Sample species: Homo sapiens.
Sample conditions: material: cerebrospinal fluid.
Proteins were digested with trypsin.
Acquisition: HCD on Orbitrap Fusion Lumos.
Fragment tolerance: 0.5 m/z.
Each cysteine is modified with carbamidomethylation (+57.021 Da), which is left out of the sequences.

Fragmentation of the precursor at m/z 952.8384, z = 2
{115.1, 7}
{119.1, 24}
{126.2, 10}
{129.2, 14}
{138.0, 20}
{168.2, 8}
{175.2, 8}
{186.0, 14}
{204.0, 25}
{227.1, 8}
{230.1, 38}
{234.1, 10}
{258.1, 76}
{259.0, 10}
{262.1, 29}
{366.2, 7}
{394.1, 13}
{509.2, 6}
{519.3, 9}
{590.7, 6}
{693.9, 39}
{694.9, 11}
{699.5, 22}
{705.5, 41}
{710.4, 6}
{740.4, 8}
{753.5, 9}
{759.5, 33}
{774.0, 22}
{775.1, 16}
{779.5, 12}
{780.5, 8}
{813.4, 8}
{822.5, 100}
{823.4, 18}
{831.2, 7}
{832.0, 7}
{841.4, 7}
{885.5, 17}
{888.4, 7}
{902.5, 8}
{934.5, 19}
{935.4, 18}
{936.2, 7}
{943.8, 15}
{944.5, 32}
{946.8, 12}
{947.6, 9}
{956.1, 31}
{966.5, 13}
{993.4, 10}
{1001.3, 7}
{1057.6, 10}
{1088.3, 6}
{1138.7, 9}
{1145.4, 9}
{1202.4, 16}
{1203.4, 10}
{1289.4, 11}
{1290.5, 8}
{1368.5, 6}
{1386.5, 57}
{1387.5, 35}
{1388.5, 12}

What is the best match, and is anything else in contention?
1) TCPCPSGGSCTCADSCK (99%)

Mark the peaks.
[(822.5, "y15^2"), (1386.5, "y13"), (693.9, "y13^2"), (1387.5, "y13+i"), (262.1, "b2"), (774.0, "y14^2"), (1202.4, "y11"), (943.8, "precursor-H2O^2"), (129.2, "y1-H2O"), (394.1, "y3"), (1289.4, "y12"), (234.1, "a2"), (1203.4, "y11+i"), (519.3, "b4"), (1145.4, "y10"), (813.4, "y15-H2O^2"), (1290.5, "y12+i"), (740.4, "y6"), (902.5, "y16^2"), (1001.3, "y8"), (841.4, "y7"), (1088.3, "y9"), (509.2, "y4")]

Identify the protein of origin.
Metallothionein-3 (MT3, P25713), residues 5 to 21.

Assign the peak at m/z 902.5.
The peak at m/z 902.5 is the ion y16^2, which here means the last 16 residues (CPCPSGGSCTCADSCK), charge 2+.